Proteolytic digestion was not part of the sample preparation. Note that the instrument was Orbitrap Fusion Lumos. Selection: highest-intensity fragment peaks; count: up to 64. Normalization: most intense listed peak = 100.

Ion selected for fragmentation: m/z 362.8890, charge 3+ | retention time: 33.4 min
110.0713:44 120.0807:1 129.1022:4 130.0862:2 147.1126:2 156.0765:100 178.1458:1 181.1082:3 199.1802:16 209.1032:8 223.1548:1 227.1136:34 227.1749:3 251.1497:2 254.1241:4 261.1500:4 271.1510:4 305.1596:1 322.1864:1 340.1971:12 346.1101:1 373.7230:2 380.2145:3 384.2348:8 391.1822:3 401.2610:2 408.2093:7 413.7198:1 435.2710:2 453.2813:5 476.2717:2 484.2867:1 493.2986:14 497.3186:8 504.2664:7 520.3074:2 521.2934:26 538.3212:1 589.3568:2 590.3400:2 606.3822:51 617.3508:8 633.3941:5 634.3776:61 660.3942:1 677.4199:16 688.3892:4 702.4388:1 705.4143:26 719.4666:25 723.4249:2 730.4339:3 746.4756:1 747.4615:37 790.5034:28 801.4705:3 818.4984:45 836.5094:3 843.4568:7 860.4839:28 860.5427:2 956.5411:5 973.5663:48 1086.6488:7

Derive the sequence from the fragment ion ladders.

The uncharged mass of the precursor at m/z 362.8890 (3+) is 1085.645 Da.

y series, read from the C-terminus, beginning at water plus a proton (19.018):
y1 156.0765: +137.0587 = H
y2 227.1136: +71.0371 = A
y3 340.1971: +113.0835 = L/I
y4 453.2813: +113.0842 = L/I
y5 590.3400: +137.0587 = H
y7 860.4839: +270.1439 = a gap that fits N + R (order open)
y8 973.5663: +113.0824 = L/I
Intact peptide (MH+) less the final y ion: 113.09 = L/I

For the b series, read from the N-terminus and start from a proton (1.007):
b2 227.1749: +226.1676 = a mass that would fit L/I + L/I
b4 497.3186: +270.1437 = a gap that fits N + R (order open)
b5 634.3776: +137.0590 = H
b6 747.4615: +113.0839 = L/I
b7 860.5427: +113.0812 = L/I
Subtract the last b ion from the whole peptide (MH+, less water): 208.10 = a gap that fits A + H (order open)

The steps fix LL[270.1437 Da]HLLAH, where a mass stands for residues that they leave open. Each L may be isoleucine.

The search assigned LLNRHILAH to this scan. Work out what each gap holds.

270.1437: NR, 270.144 by calculation
Peptide mass: 1085.646 Da (calculated).

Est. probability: 99%
Ions assigned: 156.08 y1 +H, 227.11 y2 +A, 340.20 y3 +L, 453.28 y4 +I, 590.34 y5 +H, 373.72 y6++ +R, 860.48 y7 +N, 973.57 y8 +L, 227.17 b2 +LL, 497.32 b4 +NR, 634.38 b5 +H, 747.46 b6 +I, 860.54 b7 +L, 209.10 y2-H2O, 322.19 y3-H2O, 435.27 y4-H2O, 843.46 y7-NH3, 956.54 y8-NH3, 617.35 b5-NH3, 730.43 b6-NH3, 199.18 a2, 606.38 a5, 719.47 a6, 1086.65 parent, 223.15 internal-HI-CO, 251.15 internal-HI, 271.15 internal-NR, 384.23 internal-LNR, 408.21 internal-NRH, 521.29 internal-LNRH, 110.07 immonium H